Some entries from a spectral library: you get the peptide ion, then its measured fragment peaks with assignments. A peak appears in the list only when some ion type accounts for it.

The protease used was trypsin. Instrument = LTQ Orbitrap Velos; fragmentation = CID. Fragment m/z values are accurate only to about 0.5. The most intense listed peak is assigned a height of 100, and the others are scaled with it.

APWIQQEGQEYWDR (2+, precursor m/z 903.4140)
1452.66 ... 29 "y11 13C"
1451.66 ... 42 "y11"
1339.64 ... 41 "y10 13C"
1338.56 ... 90 "y10"
1330.69 ... 19 "b11"
1322.56 ... 15 "y10-NH3 13C"
1321.56 ... 36 "y10-NH3"
1211.60 ... 31 "y9 13C"
1210.51 ... 81 "y9"
1193.49 ... 31 "y9-NH3"
1167.58 ... 29 "b10"
1150.59 ... 15 "b10-NH3"
1083.48 ... 32 "y8 13C"
1082.55 ... 67 "y8"
954.45 ... 38 "y7 13C"
953.45 ... 100 "y7"
853.54 ... 39 "b7"
835.40 ... 16 "b7-H2O"
819.67 ... 48 "y12(2+)"
769.37 ... 14 "y5 13C"
768.41 ... 26 "y5"
724.40 ... 21 "b6"
640.28 ... 14 "y4 13C"
639.33 ... 56 "y4"
596.41 ... 22 "b5"
476.36 ... 26 "y3"
468.26 ... 24 "b4"
355.17 ... 21 "b3"
Reliability: 99%

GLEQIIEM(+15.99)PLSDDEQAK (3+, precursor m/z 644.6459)
1027.45 ... 7 "b9"
1003.43 ... 6 "y9 13C"
1002.37 ... 29 "y9"
930.35 ... 19 "b8"
881.33 ... 13 "y15(2+)"
816.67 ... 11 "y14(2+)"
793.29 ... 8 "y7 13C"
792.27 ... 57 "y7"
783.31 ... 27 "b7"
752.64 ... 28 "y13(2+)"
705.17 ... 15 "y6"
696.32 ... 100 "y12(2+)"
687.41 ... 10 "y12-H2O(2+)"
654.28 ... 19 "b6"
630.63 ... 12 "y11-H2O(2+)"
614.21 ... 5 "b11(2+)"
575.27 ... 47 "y10(2+)"
541.25 ... 32 "b5"
524.26 ... 13 "b5-NH3"
523.16 ... 5 "b5-H2O"
514.26 ... 6 "b9(2+)"
501.76 ... 52 "y9(2+)"
428.22 ... 5 "b4"
410.17 ... 5 "b4-H2O"
Reliability: 99%

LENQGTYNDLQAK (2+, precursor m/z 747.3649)
1347.60 ... 5 "b12"
1277.61 ... 5 "b11 13C"
1276.52 ... 6 "b11"
1259.54 ... 6 "b11-NH3"
1252.69 ... 8 "y11 13C"
1251.52 ... 10 "y11"
1233.66 ... 4 "y11-H2O"
1148.54 ... 5 "b10"
1138.60 ... 5 "y10 13C"
1137.62 ... 16 "y10"
1131.56 ... 6 "b10-NH3"
1120.58 ... 8 "y10-NH3 or a10"
1035.42 ... 11 "b9"
1018.53 ... 4 "b9-NH3"
1010.47 ... 41 "y9 13C"
1009.47 ... 100 "y9"
992.61 ... 10 "y9-H2O 13C"
991.50 ... 17 "y9-H2O"
953.43 ... 10 "y8 13C"
952.46 ... 23 "y8"
852.43 ... 20 "y7 13C"
851.41 ... 51 "y7"
789.43 ... 8 "b7-NH3"
788.46 ... 5 "b7-H2O"
738.42 ... 14 "precursor-H2O(2+)"
691.16 ... 8 "y12(2+)"
689.41 ... 9 "y6 13C"
688.38 ... 32 "y6"
643.42 ... 6 "b6"
626.42 ... 80 "y11(2+)"
625.42 ... 5 "b6-H2O"
574.36 ... 18 "y5"
542.36 ... 3 "b5"
485.17 ... 17 "b4"
468.20 ... 4 "b4-NH3"
459.30 ... 15 "y4"
357.25 ... 5 "b3"
346.19 ... 8 "y3"
243.02 ... 12 "b2"
Reliability: 99%

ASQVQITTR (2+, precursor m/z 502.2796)
845.55 ... 7 "y7"
728.47 ... 9 "b7"
718.50 ... 6 "y6 13C"
717.49 ... 47 "y6"
710.43 ... 4 "b7-H2O"
627.34 ... 20 "b6"
619.40 ... 14 "y5 13C"
618.41 ... 71 "y5"
610.38 ... 5 "b6-NH3"
609.29 ... 5 "b6-H2O"
601.33 ... 3 "y5-NH3"
514.24 ... 7 "b5"
493.49 ... 100 "precursor-H2O(2+)"
491.33 ... 10 "y4 13C"
490.33 ... 46 "y4"
423.33 ... 33 "y7(2+)"
414.37 ... 28 "y7-H2O(2+)"
387.35 ... 5 "b4 13C"
386.26 ... 26 "b4"
378.28 ... 4 "y3 13C"
377.23 ... 36 "y3"
358.27 ... 9 "a4"
287.14 ... 11 "b3"
276.16 ... 10 "y2"
269.20 ... 5 "b3-H2O"
175.08 ... 6 "y1"
Reliability: 99%